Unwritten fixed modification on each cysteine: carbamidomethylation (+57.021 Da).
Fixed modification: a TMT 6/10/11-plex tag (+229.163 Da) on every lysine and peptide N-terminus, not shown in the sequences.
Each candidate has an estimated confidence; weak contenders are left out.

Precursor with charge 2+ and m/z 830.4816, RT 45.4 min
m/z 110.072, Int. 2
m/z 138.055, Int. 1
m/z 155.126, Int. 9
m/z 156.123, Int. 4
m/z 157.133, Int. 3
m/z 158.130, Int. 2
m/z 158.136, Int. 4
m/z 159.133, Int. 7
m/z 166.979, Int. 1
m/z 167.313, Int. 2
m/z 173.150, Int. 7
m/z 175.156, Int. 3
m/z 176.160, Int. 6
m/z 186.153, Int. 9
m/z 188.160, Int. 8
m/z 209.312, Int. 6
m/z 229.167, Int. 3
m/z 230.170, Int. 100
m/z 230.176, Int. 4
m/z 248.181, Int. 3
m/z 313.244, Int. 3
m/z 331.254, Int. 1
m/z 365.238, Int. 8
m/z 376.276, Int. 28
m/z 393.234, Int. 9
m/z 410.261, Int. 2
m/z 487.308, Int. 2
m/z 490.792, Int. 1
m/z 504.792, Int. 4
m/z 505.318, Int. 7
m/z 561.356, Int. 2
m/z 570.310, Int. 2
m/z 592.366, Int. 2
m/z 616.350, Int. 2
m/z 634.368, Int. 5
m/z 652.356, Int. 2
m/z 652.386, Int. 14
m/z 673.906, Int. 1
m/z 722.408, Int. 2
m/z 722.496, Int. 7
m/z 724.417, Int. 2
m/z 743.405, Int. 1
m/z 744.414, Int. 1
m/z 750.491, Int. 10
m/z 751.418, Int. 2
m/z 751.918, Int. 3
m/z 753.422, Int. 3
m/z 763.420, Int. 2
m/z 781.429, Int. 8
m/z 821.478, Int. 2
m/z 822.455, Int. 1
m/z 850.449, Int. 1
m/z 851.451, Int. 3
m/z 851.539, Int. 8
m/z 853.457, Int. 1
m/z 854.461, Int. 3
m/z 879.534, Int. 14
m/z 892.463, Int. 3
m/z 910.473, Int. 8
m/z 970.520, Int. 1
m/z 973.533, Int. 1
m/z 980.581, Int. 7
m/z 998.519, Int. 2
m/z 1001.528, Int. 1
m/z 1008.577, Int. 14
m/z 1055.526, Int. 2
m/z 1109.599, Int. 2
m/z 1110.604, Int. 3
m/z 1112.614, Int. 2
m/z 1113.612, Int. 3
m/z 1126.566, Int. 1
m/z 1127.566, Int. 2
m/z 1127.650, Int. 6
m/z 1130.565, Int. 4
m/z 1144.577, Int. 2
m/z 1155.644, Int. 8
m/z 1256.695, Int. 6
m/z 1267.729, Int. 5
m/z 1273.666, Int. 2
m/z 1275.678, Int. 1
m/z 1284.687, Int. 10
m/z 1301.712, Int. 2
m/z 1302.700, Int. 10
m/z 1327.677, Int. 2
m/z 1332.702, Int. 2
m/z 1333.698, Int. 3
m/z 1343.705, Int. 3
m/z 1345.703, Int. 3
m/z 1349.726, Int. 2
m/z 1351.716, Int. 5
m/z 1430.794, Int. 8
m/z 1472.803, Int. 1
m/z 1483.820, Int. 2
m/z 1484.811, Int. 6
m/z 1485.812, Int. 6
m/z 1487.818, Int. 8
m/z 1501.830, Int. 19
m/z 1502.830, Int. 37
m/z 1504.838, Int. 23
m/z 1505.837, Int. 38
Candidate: YKEEFEK [confident, 99%]
Modifications: only the fixed ones
Chemical formula: C69[13C]12H125N12[15N]3O21
Matched intensity: 47%
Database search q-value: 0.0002
Protein: LIM and SH3 domain protein 1 (LASP1, Q14847)
Location: 86-92
Organism: Homo sapiens
Measured neutral mass: 1658.949 Da
Residues the ladder does not order: none
What each peak is:
230.170 → cleaved tag
376.276 → y1
879.534 → b3
1008.577 → b4
652.386 → y3
750.491 → b2
1284.687 → b6
393.234 → b1
781.429 → y4
910.473 → y5
1155.644 → b5
851.539 → a3
365.238 → a1
980.581 → a4
505.318 → y2
722.496 → a2
1256.695 → a6
1127.650 → a5
1267.729 → y6
634.368 → y6^2+
504.792 → b4^2+
892.463 → y5-18
763.420 → y4-18
487.308 → y2-18
821.478 → precursor-18^2+
616.350 → KEE internal

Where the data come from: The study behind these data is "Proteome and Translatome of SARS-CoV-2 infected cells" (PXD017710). The sample material stems from Homo sapiens. The peptides result from digestion with trypsin. The measurements used Q Exactive HF as the mass spectrometer and HCD for fragmentation.